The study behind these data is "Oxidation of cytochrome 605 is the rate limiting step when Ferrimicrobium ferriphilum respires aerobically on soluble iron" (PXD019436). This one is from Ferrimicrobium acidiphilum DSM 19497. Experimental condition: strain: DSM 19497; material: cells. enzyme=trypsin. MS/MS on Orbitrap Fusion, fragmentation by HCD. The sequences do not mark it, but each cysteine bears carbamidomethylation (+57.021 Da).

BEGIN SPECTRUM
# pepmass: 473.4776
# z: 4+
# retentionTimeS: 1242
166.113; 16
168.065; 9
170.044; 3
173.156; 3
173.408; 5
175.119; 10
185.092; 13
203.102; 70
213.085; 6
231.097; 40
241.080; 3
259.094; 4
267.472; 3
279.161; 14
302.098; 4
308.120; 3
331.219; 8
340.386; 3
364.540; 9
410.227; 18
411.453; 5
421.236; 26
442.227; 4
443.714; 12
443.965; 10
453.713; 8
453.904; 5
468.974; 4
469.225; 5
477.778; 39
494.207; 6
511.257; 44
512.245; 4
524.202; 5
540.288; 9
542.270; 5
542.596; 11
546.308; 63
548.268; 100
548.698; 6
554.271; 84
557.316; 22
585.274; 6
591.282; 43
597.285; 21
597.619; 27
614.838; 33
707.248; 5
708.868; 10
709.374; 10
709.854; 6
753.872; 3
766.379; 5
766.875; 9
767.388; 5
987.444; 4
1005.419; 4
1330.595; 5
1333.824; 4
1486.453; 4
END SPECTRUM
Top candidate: TEEDGMHHLGGAVPERR (firm, 99%)
Theoretical neutral mass: 1889.8802 Da
Explained intensity: 67%
Bonds covered: 12 of 16
Protein's organism: Ferrimicrobium acidiphilum
Residues whose order the peaks leave open: G10-V13, P14-E15
Identified fragments: 554.271 y15^3, 203.102 a2, 546.308 y10^2, 511.257 y14^3, 231.097 b2, 477.778 y9^2, 614.838 y11^2, 597.619 y16^3+i, 421.236 y8^2, 557.316 y4, 597.285 y16^3, 410.227 y11^3, 166.113 y2^2, 279.161 y4^2, 709.374 y13^2+i, 175.119 y1, 708.868 y13^2, 364.540 y10^3, 540.288 y4-NH3, 766.875 y14^2+i, 331.219 y2, 213.085 b2-H2O, 469.225 prec-NH3^4, 766.379 y14^2, 453.904 y12^3, 302.098 internal EDG, 259.094 internal EE, 468.974 prec-H2O^4, 241.080 internal EE-H2O